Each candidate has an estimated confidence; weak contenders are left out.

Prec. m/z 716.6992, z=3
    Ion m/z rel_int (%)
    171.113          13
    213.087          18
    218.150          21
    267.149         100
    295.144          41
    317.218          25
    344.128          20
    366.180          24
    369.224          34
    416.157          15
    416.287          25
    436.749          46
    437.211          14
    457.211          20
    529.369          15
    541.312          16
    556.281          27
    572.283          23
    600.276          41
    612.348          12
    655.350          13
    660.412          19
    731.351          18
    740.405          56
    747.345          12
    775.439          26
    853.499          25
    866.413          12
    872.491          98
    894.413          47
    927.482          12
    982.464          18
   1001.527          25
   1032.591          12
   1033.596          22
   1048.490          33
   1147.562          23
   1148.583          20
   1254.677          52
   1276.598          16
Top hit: FFAIDHYPGVEPDMIVVAK (almost certain)
Mods: none; Chemical formula: C102H150N22O27S; Precursor mass error: -0.2 ppm; Intensity explained: 73%; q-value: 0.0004; Precursor neutral mass: 2147.076 Da; Stretches of unproven order: I4-H6, P8-G9, A18-K19
Marked peaks:
- y2, 218.150
- y3, 317.218
- y4, 416.287
- y5, 529.369
- y6, 660.412
- y7, 775.439
- y8, 872.491
- y8++, 436.749
- y9, 1001.527
- y12, 1254.677
- y17++, 927.482
- b2, 295.144
- b3, 366.180
- b6, 731.351
- b7, 894.413
- b9, 1048.490
- b10, 1147.562
- b11, 1276.598
- a2, 267.149
- int VA, 171.113
- int PD, 213.087
- int PDM, 344.128
- int DHY, 416.157
- int AIDH, 437.211
- int PDMI, 457.211
- int PDMIV, 556.281
- int PDMIVV, 655.350

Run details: Origin (species): Methylocystis hydrogenophila. Sample details: strain: SC2; material: cells. Proteolytic enzyme: trypsin. The instrument in this experiment was Q Exactive.